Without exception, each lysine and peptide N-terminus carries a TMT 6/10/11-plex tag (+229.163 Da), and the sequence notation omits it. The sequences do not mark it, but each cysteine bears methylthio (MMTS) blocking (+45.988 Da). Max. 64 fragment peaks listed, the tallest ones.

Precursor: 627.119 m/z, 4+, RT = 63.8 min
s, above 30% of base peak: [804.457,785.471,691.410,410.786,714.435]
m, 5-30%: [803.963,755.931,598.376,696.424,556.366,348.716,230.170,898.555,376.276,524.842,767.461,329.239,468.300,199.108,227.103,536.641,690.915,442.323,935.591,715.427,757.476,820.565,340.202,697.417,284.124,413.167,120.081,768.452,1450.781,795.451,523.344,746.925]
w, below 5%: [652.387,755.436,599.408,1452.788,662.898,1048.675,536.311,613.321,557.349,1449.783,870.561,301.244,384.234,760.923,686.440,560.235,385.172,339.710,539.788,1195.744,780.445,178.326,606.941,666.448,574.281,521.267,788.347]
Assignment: VLNASAIPEGQ[Deamidated]FIDSKK (prob. 75%) or VLNASAIPEGQFIDSKK via the M+1 peak (prob. 20%)
Either deamidation, or the instrument picked a heavier isotope.
Observed mass: 2504.447 Da
What each peak is (best match): 376.276 (y1); 820.565 (y3); 410.786 (y3 2+); 935.591 (y4); 468.300 (y4 2+); 1048.675 (y5); 524.842 (y5 2+); 1195.744 (y6); 598.376 (y6 2+); 662.898 (y7 2+); 691.410 (y8 2+); 755.931 (y9 2+); 804.457 (y10 2+); 536.641 (y10 3+); 329.239 (b1); 442.323 (b2); 556.366 (b3); 714.435 (b5); 785.471 (b6); 898.555 (b7); 746.925 (y9-H2O 2+); 795.451 (y10-H2O 2+); 696.424 (b5-H2O); 767.461 (b6-H2O); 768.452 (b6-NH3); 301.244 (a1); 686.440 (a5); 757.476 (a6); 870.561 (a7); 199.108 (internal-PE-CO); 227.103 (internal-PE); 284.124 (internal-PEG); 413.167 (internal-PEGQ[Deamidated]); 560.235 (internal-PEGQ[Deamidated]F); 120.081 (imm(F)); 230.170 (tag ion)

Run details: Origin (species): Mus musculus. Recorded for this sample: strain: C57BL/6J; material: quadriceps muscle; extract: TiO2 phosphopeptide enrichment (acetyl-lysine flow-through); sex: male; mixed groups: young, aged, aged + Corylin, pooled reference. Digestion: trypsin. Instrument = Orbitrap Fusion Lumos.